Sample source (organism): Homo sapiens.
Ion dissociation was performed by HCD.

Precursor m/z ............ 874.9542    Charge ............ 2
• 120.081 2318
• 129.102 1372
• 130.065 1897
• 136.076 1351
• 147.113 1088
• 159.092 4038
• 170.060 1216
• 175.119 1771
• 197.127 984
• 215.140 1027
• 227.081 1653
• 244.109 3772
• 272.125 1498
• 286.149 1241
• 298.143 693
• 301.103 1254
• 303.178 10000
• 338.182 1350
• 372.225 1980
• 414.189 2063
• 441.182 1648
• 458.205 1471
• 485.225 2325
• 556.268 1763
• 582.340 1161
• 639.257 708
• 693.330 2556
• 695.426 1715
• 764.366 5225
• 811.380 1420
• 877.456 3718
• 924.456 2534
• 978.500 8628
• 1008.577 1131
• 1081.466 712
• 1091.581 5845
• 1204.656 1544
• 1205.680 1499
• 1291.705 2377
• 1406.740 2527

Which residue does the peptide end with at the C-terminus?
R, arginine.

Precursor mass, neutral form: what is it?
With 1.00728 as the proton mass, (m/z − 1.00728) × 2 = 1747.894 Da.

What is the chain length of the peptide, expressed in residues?
15 residues long.

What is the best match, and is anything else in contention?
#1 WGVDSLITLAFQDQR - 0.99

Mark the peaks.
120.081 (immonium F), 159.092 (immonium W), 175.119 (y1), 197.127 (internal IT-18), 215.140 (internal IT), 244.109 (b2), 272.125 (internal GVD), 286.149 (y2-17), 303.178 (y2), 458.205 (b4), 693.330 (y5), 764.366 (y6), 877.456 (y7), 978.500 (y8), 1091.581 (y9), 1204.656 (y10), 1291.705 (y11), 1406.740 (y12)